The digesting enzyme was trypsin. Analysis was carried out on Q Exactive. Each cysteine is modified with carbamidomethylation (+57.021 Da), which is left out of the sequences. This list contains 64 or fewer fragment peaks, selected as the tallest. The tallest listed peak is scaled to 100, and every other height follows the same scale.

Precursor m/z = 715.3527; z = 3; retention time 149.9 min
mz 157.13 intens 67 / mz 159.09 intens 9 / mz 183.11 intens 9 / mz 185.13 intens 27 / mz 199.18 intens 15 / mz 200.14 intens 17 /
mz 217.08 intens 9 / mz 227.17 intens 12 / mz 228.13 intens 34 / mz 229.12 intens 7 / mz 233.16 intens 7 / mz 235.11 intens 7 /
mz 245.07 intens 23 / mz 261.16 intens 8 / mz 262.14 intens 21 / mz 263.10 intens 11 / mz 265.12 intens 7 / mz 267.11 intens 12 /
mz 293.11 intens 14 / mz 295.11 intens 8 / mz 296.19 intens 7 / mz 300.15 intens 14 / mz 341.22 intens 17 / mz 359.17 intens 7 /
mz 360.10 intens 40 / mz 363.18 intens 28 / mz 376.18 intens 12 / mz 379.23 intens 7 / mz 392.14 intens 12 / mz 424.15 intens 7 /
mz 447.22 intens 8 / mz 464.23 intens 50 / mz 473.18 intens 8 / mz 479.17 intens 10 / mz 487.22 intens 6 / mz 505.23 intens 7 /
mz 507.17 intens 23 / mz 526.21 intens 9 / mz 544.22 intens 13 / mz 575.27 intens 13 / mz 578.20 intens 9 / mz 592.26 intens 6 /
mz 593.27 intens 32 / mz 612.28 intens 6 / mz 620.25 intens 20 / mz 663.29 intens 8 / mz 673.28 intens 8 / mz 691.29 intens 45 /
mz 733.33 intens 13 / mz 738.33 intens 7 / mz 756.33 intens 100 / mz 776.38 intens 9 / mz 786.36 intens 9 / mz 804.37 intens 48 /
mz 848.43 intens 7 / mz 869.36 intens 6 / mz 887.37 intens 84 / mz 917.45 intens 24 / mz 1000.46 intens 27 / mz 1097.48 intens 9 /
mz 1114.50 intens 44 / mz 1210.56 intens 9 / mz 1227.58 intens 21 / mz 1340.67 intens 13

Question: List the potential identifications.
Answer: ALDEDFIILNLMYETTDK - 0.99

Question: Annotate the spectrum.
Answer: {"262.14": "y2", "363.18": "y3", "464.23": "y4", "593.27": "y5", "756.33": "y6", "887.37": "y7", "1000.46": "y8", "1114.50": "y9", "1227.58": "y10", "1340.67": "y11", "185.13": "b2", "300.15": "b3", "544.22": "b5", "691.29": "b6", "804.37": "b7", "917.45": "b8", "575.27": "y5-18", "738.33": "y6-18", "869.36": "y7-18", "1097.48": "y9-17", "1210.56": "y10-17", "526.21": "b5-18", "673.28": "b6-18", "786.36": "b7-18", "157.13": "a2", "663.29": "a6", "776.38": "a7", "199.18": "int(II-28)", "200.14": "int(LN-28)", "217.08": "int(TD)", "227.17": "int(II)", "228.13": "int(LN)", "229.12": "int(LD)", "233.16": "int(FI-28)", "235.11": "int(DF-28)", "245.07": "int(DE)", "261.16": "int(FI)", "263.10": "int(DF)", "265.12": "int(YE-28)", "267.11": "int(MY-28)", "293.11": "int(YE)", "295.11": "int(MY)", "341.22": "int(ILN)", "359.17": "int(NLM)", "360.10": "int(DED)", "376.18": "int(DFI)", "392.14": "int(EDF)", "424.15": "int(MYE)", "473.18": "int(LDED)", "505.23": "int(EDFI)", "507.17": "int(DEDF)"}

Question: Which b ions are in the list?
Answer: b2, b3, b5, b6, b7 and b8.